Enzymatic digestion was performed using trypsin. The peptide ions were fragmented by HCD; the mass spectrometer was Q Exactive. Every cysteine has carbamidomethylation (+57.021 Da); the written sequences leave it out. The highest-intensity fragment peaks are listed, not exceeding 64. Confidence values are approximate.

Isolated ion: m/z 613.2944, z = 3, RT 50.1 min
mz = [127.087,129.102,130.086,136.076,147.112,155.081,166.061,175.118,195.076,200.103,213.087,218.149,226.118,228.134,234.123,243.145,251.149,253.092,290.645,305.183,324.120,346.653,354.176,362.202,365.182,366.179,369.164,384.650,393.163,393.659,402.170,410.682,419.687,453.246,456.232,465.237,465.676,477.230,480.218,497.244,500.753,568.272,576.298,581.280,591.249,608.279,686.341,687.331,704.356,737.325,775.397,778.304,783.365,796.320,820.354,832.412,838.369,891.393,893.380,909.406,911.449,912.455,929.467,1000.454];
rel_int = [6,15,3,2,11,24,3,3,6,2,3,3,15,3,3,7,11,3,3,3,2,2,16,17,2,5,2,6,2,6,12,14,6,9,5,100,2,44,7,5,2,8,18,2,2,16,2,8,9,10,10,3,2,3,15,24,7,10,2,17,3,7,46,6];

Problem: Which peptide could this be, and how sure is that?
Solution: IHDNQETAPGAQVN[Deamidated]GSAK (near certain)

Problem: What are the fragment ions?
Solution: {"y(1) +K": 147.112, "y(2) +A": 218.149, "y(3) +S": 305.183, "y(4) +G": 362.202, "y(5) +N[Deamidated]": 477.230, "y(6) +V": 576.298, "y(7) +Q": 704.356, "y(8) +A": 775.397, "y(9) +G": 832.412, "y(10) +P": 929.467, "y(10)++": 465.237, "y(11)++ +A": 500.753, "b(2) +IH": 251.149, "b(3) +D": 366.179, "b(4) +N": 480.218, "b(5) +Q": 608.279, "b(6) +E": 737.325, "b(6)++": 369.164, "b(7) +T": 838.369, "b(7)++": 419.687, "b(8) +A": 909.406, "y(1)-H2O": 129.102, "y(1)-NH3": 130.086, "y(7)-H2O": 686.341, "y(7)-NH3": 687.331, "y(10)-H2O": 911.449, "y(10)-H2O++": 456.232, "b(5)-NH3": 591.249, "b(7)-H2O": 820.354, "b(7)-H2O++": 410.682, "b(8)-H2O": 891.393, "int(PG-CO)": 127.087, "int(PG)": 155.081, "int(AQ)": 200.103, "int(APG)": 226.118, "int(QV)": 228.134, "int(HD)": 253.092, "int(PGAQ)": 354.176, "int(PGAQV)": 453.246, "int(PGAQVN[Deamidated])": 568.272}

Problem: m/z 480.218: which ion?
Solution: Peak m/z 480.218 -> b(4): the first 4 residues (IHDN), charge 1+.

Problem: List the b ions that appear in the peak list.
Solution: b2, b3, b4, b5, b6, b7 and b8.